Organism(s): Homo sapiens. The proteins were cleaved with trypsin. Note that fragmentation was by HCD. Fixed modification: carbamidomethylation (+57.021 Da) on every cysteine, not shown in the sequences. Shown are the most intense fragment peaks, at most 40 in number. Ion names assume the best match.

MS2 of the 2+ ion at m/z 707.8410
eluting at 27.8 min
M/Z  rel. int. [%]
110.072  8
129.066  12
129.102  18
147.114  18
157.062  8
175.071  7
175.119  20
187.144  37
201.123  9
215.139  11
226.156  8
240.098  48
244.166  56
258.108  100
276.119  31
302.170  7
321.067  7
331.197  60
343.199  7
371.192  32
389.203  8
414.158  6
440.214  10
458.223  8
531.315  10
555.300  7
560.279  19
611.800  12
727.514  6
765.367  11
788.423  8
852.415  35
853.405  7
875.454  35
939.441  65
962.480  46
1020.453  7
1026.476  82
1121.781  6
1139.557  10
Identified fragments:
mz,ion
129.102,y1-H2O
147.114,y1
157.062,b2-H2O
175.071,b2
187.144,internal-TL-CO
201.123,internal-LS
215.139,internal-TL
226.156,y2-H2O
244.166,y2
258.108,b3-H2O
276.119,b3
302.170,internal-STL
331.197,y3
371.192,b4-H2O
389.203,b4
458.223,b5-H2O
531.315,y5
611.800,y12-H2O++
852.415,y8
939.441,y9
962.480,y10-CH4SO
1026.476,y10
1139.557,y11
Call: SSTLSSSSM[Oxidation]SLSPK - 0.99
Mods: oxidation on M9 | Elemental formula: C56H99N15O25S | Theoretical neutral mass: 1413.6657 Da | Mass error: +1.2 ppm | Explained intensity: 75% | Protein match: T-box transcription factor TBX3 (TBX3, O15119) | Residues: 696-709 | Taxon: Homo sapiens | Neutral mass: 1413.667 Da | Order taken from the database: S7-M9, S10-L11